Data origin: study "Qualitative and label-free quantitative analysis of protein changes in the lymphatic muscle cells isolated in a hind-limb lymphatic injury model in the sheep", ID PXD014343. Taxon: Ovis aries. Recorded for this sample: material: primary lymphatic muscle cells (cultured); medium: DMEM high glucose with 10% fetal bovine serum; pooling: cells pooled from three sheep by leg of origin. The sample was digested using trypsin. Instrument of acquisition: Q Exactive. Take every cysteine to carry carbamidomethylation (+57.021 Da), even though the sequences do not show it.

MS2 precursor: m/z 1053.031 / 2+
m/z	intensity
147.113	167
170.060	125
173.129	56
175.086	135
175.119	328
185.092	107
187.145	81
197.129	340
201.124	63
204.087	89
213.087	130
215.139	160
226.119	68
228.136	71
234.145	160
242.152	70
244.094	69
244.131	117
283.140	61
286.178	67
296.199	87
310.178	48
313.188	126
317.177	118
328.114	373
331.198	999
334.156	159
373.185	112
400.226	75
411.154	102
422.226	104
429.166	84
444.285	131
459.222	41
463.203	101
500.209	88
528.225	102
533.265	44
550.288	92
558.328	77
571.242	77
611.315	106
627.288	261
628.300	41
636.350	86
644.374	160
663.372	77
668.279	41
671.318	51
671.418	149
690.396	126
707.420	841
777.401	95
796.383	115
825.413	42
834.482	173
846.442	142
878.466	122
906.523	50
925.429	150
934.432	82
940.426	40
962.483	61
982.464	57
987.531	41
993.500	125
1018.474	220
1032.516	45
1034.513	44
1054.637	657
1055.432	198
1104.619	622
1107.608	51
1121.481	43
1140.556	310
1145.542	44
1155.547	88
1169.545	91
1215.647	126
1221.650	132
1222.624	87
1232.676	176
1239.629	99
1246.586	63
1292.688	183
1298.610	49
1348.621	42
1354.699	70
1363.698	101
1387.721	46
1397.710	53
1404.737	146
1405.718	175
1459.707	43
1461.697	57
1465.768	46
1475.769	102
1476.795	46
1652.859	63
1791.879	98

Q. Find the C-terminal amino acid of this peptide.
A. Lysine, written K.

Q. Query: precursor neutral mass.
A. Subtract 1.00728 from the m/z and multiply the result by 2: 2104.047 Da.

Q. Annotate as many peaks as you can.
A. 147.113 (y1) | 187.145 (a2) | 197.129 (b2-H2O) | 215.139 (b2) | 226.119 (internal TAA-H2O) | 234.145 (y2) | 244.131 (internal TAA) | 296.199 (b3-H2O) | 313.188 (y3-H2O) | 328.114 (internal PDD) | 331.198 (y3) | 429.166 (internal PDDT) | 444.285 (y4) | 558.328 (y5) | 571.242 (internal PDDTAA) | 611.315 (y10++) | 671.418 (y6) | 834.482 (y7) | 1107.608 (y9) | 1221.650 (y10) | 1292.688 (y11) | 1363.698 (y12) | 1791.879 (y16)

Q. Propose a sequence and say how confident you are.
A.
* LTVPDDTAANCLYLNIPSK (0.99)

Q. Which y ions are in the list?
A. y1, y2, y3, y4, y5, y6, y7, y9, y10, y11, y12 and y16.

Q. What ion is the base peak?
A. The annotation at m/z 331.198 is y3, which stands for the last 3 residues (PSK), charge 1+.